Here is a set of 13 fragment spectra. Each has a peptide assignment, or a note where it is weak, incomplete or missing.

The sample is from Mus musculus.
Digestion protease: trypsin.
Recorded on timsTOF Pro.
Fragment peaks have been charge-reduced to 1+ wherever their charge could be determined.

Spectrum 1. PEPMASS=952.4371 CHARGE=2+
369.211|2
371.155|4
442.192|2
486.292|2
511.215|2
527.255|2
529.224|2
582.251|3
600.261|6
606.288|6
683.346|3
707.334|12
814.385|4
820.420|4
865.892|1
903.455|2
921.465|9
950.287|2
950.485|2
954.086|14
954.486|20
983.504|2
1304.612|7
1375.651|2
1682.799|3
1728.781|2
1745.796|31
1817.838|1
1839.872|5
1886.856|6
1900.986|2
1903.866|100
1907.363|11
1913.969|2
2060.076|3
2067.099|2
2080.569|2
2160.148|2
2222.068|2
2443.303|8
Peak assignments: 527.255: y4 | 683.346: y6 +GV | 814.385: y7 +M | 1304.612: y11 | 1375.651: y12 +A | 1745.796: y16 | 529.224: b6 | 600.261: b7 +A | 1728.781: y16-NH3 | 511.215: b6-H2O | 582.251: b7-H2O | 1903.866: precursor | 371.155: PSAD internal | 442.192: PSADA internal
Interpretation: SAPSADAPM(+15.99)FVMGVNHEK
Conf.: highly likely
Modifications: oxidation on M9

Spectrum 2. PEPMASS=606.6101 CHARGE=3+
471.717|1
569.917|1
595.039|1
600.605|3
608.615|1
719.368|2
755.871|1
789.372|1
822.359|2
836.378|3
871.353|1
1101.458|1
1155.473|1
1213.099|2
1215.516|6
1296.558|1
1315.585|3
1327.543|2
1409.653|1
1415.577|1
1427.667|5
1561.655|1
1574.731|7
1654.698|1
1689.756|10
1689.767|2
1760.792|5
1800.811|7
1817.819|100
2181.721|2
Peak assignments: 719.368: y8 | 1215.516: y12 | 1427.667: y14 +LV | 1574.731: y15 +F | 1689.767: y16 +D | 1760.792: y17 +A | 1327.543: b13 | 1296.558: y13-H2O | 1409.653: y14-H2O | 836.378: y16-H2O++ | 1654.698: b17-NH3 | 600.605: precursor-H2O+++ | 1817.819: precursor
Interpretation: GADFLVTEVENGGSLGSK, carrying a calcium ion in place of two protons (+37.947 Da) at an undetermined site
Conf.: about even

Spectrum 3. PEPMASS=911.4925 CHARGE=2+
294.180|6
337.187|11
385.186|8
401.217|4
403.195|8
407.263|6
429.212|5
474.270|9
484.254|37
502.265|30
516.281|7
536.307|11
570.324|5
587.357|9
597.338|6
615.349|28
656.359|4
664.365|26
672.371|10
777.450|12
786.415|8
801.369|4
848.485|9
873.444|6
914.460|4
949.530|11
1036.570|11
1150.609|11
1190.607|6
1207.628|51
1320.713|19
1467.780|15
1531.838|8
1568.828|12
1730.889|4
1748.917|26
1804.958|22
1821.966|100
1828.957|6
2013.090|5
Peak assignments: 294.180: y2 +FK | 407.263: y3 +L | 536.307: y4 +E | 664.365: y5 +Q | 777.450: y6 +I | 848.485: y7 +A | 949.530: y8 +T | 1036.570: y9 +S | 1150.609: y10 +N | 1207.628: y11 +G | 1320.713: y12 +I | 403.195: b4 | 502.265: b5 +V | 615.349: b6 +I | 672.371: b7 +G | 786.415: b8 +N | 873.444: b9 +S | 1190.607: y11-NH3 | 385.186: b4-H2O | 484.254: b5-H2O | 597.338: b6-H2O | 474.270: a5 | 587.357: a6 | 1821.966: precursor
Interpretation: MAVTVIGNSTAIQELFK
Conf.: more likely than not

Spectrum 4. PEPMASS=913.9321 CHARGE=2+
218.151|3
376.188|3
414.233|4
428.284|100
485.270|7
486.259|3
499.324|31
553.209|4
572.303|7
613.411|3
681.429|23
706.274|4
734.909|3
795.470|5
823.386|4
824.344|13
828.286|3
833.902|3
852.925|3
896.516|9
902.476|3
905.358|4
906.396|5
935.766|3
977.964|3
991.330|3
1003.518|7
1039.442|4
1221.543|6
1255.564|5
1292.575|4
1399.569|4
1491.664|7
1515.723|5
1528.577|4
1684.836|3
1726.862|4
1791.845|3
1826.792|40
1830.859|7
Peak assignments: 218.151: y2 +AK | 428.284: y4 +PL | 902.476: y8 | 1003.518: y9 +T | 1255.564: y11 +C(+47.98)T | 414.233: b4 | 485.270: b5 +A | 572.303: b6 +S | 824.344: b8 +C(+47.98)T | 1039.442: b10 +TN | 1399.569: b13 +C(+57.02)LS | 706.274: b7-NH3
Interpretation: IVSNASC(+47.98)TTNC(+57.02)LSPLAK
Conf.: highly likely
Modifications: trioxidation on C7 and carbamidomethylation on C11; Protein: Glyceraldehyde-3-phosphate dehydrogenase (Gapdhrt, S4R1W1)

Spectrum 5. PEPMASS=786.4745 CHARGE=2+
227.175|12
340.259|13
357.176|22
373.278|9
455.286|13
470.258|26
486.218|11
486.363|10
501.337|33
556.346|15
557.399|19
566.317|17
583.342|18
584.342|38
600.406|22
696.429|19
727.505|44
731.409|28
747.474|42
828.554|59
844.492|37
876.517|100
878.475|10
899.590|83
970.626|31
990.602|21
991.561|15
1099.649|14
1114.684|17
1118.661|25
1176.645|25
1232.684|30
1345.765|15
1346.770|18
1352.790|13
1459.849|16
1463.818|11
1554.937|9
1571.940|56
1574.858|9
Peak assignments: 876.517: y7 | 1118.661: y9 +EI | 1232.684: y10 +N | 1345.765: y11 +I | 227.175: b2 +LI | 340.259: b3 +I | 583.342: b5 +NE | 696.429: b6 +I | 566.317: b5-NH3 | 1571.940: precursor | 357.176: INE internal | 455.286: EILV internal | 470.258: IINE internal | 1346.770: y11 iso1
Interpretation: LIINEILVM(+15.99)KELK
Conf.: highly likely
Modifications: oxidation on M9; Protein: Serine/threonine-protein kinase PAK 2 (Pak2, Q8CIN4)

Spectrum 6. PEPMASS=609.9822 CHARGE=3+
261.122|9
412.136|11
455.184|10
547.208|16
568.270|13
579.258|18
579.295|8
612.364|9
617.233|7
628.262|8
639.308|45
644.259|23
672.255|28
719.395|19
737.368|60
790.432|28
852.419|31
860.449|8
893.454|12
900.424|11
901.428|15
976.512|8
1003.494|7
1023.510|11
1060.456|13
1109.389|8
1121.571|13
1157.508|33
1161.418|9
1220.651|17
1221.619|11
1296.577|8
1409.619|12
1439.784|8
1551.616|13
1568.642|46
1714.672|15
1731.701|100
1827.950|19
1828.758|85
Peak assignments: 719.395: y7 | 790.432: y8 +A | 976.512: y9 +W | 455.184: b4 | 568.270: b5 +I | 639.308: b6 +A | 852.419: b8 +VN | 737.368: b14++
Interpretation: QQT(-18.01)DIAVNWAGGLHHAK
Conf.: less likely
Could also be: QQTD(-18.01)IAVNWAGGLHHAK (less likely)

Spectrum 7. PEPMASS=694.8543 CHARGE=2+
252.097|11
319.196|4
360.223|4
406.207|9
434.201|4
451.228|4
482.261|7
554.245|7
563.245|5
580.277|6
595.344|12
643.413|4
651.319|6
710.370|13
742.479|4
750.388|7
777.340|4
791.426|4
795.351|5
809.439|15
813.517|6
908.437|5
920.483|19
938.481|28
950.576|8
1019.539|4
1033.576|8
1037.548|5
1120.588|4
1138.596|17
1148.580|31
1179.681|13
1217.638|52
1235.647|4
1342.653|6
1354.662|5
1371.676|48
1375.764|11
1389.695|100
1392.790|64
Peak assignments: none
Interpretation: unidentified

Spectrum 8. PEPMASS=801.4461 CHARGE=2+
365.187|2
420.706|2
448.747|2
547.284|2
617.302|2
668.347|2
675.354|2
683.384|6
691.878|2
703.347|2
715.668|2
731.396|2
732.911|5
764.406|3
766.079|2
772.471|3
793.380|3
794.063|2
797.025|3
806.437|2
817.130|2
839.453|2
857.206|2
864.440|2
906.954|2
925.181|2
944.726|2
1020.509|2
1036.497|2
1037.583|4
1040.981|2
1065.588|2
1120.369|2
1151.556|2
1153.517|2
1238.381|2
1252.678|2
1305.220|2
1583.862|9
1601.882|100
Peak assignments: 772.471: y7 | 1037.583: y9 +HQ | 1252.678: y11 +SQ | 683.384: y12++ +I | 732.911: y13++ +V | 1601.882: precursor
Interpretation: HVISQHQSLLGNIR
Conf.: more likely than not

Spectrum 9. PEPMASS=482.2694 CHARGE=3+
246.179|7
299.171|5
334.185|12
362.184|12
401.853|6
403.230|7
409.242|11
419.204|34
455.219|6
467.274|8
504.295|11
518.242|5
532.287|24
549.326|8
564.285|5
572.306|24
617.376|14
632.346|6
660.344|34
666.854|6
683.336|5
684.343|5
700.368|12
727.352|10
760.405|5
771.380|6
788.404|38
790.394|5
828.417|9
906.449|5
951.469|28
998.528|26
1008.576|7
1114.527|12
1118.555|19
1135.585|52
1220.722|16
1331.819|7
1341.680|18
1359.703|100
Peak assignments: 246.179: y2 +VK | 409.242: y3 +Y | 572.306: y4 +Y | 700.368: y5 +Q | 828.417: y6 +Q | 998.528: y8 +GL | 1135.585: y9 +H | 504.295: b5 | 617.376: b6 +L | 683.336: y5-NH3 | 1118.555: y9-NH3 | 299.171: GLQ internal | 334.185: T(-18.01)LH internal
Interpretation: LT(-18.01)LHGLQQYYVK
Conf.: highly likely
Modifications: dehydration on T2

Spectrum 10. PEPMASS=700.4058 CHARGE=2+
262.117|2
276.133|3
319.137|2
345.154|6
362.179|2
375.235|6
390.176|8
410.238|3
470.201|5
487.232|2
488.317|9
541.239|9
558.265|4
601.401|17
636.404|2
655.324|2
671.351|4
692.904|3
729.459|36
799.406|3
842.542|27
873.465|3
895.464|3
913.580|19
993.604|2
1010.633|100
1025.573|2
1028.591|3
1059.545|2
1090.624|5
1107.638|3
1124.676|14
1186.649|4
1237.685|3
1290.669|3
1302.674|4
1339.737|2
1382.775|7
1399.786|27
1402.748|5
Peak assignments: 375.235: y3 +LSR | 488.317: y4 +I | 601.401: y5 +L | 729.459: y6 +Q | 842.542: y7 +L | 913.580: y8 +A | 1010.633: y9 +P | 1124.676: y10 +N | 276.133: b3 +AGF | 390.176: b4 +N | 487.232: b5 +P | 558.265: b6 +A | 671.351: b7 +L | 799.406: b8 +Q | 1025.573: b10 +LI | 993.604: y9-NH3 | 470.201: b5-NH3 | 541.239: b6-NH3 | 895.464: b9-NH3 | 362.179: a4 | 262.117: FN internal | 319.137: GFN internal | 410.238: PALQ internal | 636.404: PALQLI internal
Interpretation: AGFNPALQLILSR
Conf.: almost certain
Modifications: none; Protein: Torsin-1A-interacting protein 2, isoform IFRG15 (Tor1aip2, Q9ER81)

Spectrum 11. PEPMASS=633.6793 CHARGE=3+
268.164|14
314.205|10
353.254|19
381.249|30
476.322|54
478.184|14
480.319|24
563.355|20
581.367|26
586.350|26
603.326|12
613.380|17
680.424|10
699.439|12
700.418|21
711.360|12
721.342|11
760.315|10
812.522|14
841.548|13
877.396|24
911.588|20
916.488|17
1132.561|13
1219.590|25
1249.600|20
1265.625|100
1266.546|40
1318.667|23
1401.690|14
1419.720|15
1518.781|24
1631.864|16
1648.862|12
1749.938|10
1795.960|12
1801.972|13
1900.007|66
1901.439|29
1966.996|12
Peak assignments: 1419.720: y12 | 1518.781: y13 +V | 1631.864: y14 +L | 1801.972: y16 +GL | 268.164: b3 +PGL | 381.249: b4 +L | 480.319: b5 +V | 1401.690: y12-H2O | 353.254: a4
Interpretation: PGLLVVEEIISSEEEKK
Conf.: about even

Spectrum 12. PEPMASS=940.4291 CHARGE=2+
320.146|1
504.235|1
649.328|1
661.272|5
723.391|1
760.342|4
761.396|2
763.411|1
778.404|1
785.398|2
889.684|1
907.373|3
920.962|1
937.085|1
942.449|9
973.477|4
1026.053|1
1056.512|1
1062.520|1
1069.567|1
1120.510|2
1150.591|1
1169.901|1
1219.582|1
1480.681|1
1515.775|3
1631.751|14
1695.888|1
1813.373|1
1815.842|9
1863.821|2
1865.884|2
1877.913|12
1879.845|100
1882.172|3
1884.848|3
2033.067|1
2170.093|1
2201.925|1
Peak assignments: 761.396: y5 | 973.477: y7 +PD | 1120.510: y8 +M(+15.99) | 1219.582: y9 +V | 1631.751: y12 +PWE | 661.272: b5 | 760.342: b6 +V | 907.373: b7 +M(+15.99) | 1056.512: y8-CH4SO | 1879.845: precursor
Interpretation: (-18.01)-EHPWEVM(+15.99)PDLYFYR
Conf.: less likely

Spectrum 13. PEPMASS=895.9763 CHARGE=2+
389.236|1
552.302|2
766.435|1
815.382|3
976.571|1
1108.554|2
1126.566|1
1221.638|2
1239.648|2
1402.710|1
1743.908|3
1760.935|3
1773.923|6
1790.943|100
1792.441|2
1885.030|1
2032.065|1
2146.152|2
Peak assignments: 389.236: y3 +LEK | 552.302: y4 +Y | 766.435: y6 +TL | 976.571: y8 +PI | 815.382: b7 | 1126.566: b10 +PIT | 1239.648: b11 +L | 1402.710: b12 +Y | 1108.554: b10-H2O | 1221.638: b11-H2O | 1790.943: precursor
Interpretation: HS(-18.01)QFIGYPITLYLEK
Conf.: less likely